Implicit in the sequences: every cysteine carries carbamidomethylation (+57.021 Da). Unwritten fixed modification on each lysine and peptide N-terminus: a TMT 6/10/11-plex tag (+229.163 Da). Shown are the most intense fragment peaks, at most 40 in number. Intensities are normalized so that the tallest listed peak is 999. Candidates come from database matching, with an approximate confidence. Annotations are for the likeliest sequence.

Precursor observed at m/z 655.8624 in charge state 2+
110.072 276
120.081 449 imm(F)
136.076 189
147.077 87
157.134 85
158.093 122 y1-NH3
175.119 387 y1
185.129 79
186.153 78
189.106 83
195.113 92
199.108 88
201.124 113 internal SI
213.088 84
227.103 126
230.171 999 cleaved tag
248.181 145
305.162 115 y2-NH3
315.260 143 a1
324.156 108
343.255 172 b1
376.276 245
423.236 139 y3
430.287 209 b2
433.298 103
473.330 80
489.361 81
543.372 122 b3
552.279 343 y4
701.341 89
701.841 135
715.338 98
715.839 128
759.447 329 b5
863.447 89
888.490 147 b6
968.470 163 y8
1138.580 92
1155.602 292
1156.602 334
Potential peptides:
1. LSITN[Deamidated]ETFR (confidence 99%)
Modified residues: deamidation on N5; Formula: C55[13C]4H96N13[15N]O19; Theoretical neutral mass: 1309.7081 Da; Precursor mass error: +1.7 ppm; Intensity explained: 55%; Taxon: Mus musculus; Neutral mass: 1309.710 Da; Residues whose order the peaks leave open: T4-N5, T7-F8

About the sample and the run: Taxonomy: Mus musculus. The sample: strain: C57BL/6J; material: pancreatic islets.